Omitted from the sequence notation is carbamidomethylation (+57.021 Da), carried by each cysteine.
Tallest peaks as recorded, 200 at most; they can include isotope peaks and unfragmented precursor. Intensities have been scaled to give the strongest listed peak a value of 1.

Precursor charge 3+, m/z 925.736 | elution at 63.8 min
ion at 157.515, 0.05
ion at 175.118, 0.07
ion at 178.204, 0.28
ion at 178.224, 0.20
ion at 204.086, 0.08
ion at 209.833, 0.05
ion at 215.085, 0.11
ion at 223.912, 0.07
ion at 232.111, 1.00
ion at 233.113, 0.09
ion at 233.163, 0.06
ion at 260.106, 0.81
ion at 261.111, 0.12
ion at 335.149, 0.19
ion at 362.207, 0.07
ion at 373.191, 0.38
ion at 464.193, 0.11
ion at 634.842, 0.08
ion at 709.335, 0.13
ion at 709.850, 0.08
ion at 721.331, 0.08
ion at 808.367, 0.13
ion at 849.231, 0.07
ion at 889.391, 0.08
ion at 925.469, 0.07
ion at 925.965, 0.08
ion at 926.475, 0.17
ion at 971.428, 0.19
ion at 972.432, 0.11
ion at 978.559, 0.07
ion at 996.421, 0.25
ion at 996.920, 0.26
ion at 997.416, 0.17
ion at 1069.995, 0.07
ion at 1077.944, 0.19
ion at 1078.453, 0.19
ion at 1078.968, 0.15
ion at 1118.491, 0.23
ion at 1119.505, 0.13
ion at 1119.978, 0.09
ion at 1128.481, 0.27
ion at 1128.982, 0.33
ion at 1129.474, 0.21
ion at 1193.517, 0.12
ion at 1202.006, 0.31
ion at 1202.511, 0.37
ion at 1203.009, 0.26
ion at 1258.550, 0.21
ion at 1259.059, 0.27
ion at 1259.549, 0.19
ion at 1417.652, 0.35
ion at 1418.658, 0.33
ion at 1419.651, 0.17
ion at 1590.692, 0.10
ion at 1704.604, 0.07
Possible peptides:
* CVLFTYGGCQGN[+0.9840]GNKFYSEKECR 0.99
Molecular formula: C118H175N33O39S3
Bonds covered: 13 of 22
Measured neutral mass: 2774.186 Da
Order not fixed by the main ion series: C1-V2, G7-N12, G13-K15, E19-K20
Ions assigned: y1 = 175.118, a2 = 232.111, a2 iso1 = 233.113, b2 = 260.106, b2 iso1 = 261.111, y2 = 335.149, internal LFT = 362.207, b3 = 373.191, y3 = 464.193, y11++ = 709.335, y5 = 721.331, y6 = 808.367, y7 = 971.428, y7 iso1 = 972.432, y17++ = 996.421, y17++ iso1 = 996.920, y17++ iso2 = 997.416, y18++ = 1077.944, y18++ iso1 = 1078.453, y8 = 1118.491, y19-NH3++ = 1119.978, y19++ = 1128.481, y19++ iso1 = 1128.982, y19++ iso2 = 1129.474, y20++ = 1202.006, y20++ iso1 = 1202.511, y20++ iso2 = 1203.009, y21++ = 1258.550, y21++ iso1 = 1259.059, y11 = 1417.652, y11 iso1 = 1418.658, y11 iso2 = 1419.651

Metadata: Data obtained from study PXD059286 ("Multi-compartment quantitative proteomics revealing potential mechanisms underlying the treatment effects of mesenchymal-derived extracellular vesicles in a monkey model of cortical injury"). The material is from Macaca mulatta. Experimental condition: material: depleted plasma; health: cortical injury of primary motor cortex; time: 14 days after injury (before second infusion). The sample was digested using trypsin. Instrument: Orbitrap Fusion Lumos, HCD.